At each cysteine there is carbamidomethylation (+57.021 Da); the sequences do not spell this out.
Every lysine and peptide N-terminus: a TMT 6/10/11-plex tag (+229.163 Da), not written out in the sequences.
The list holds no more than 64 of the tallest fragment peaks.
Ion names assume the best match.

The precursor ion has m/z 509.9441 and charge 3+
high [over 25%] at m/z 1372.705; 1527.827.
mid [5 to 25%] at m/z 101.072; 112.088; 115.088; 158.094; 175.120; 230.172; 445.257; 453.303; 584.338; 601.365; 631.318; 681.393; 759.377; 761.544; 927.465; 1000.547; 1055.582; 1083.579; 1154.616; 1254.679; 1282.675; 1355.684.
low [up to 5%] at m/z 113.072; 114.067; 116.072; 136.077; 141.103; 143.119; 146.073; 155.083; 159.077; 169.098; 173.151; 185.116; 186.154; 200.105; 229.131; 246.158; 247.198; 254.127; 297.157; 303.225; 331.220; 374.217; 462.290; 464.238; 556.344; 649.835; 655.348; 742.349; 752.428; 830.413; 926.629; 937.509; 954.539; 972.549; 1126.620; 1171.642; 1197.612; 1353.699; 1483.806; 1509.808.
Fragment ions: 175.120 = y(1), 246.158 = y(2), 374.217 = y(3), 631.318 = y(6), 759.377 = y(7), 830.413 = y(8), 927.465 = y(9), 464.238 = y(9)++, 1197.612 = y(12), 331.220 = b(1), 445.257 = b(3), 601.365 = b(4), 954.539 = b(8), 1083.579 = b(9), 1154.616 = b(10), 1282.675 = b(11), 1353.699 = b(12), 158.094 = y(1)-NH3, 229.131 = y(2)-NH3, 742.349 = y(7)-NH3, 584.338 = b(4)-NH3, 681.393 = b(5)-NH3, 752.428 = b(6)-NH3, 937.509 = b(8)-NH3, 303.225 = a(1), 1055.582 = a(9), 1126.620 = a(10), 1254.679 = a(11), 1527.827 = precursor, 297.157 = internal-PAQ, 101.072 = Q immonium, 112.088 = R-NH3 immonium, 230.172 = intact tag
Proposed sequence: TGGRPAQGEAQAR [0.99]
Chemical formula: C59[13C]4H107N22[15N]O21
Monoisotopic mass: 1526.8116 Da
Precursor mass error: -0.8 ppm
Matched intensity: 69%
Bond coverage: 11 of 12
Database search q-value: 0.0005
Protein match: Dual-specificity RNA pseudouridine synthase RluF (rsuA1, Q0KA13)
Organism: Cupriavidus necator
Neutral mass: 1526.810 Da
Order taken from the database: none

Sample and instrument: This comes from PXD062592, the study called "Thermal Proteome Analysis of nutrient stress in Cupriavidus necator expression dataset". This one is from Cupriavidus necator H16. Recorded for this sample: strain: H16; material: cells. Digestion: trypsin. The data come from Q Exactive. Fragment peaks have been charge-reduced to 1+ wherever their charge could be determined.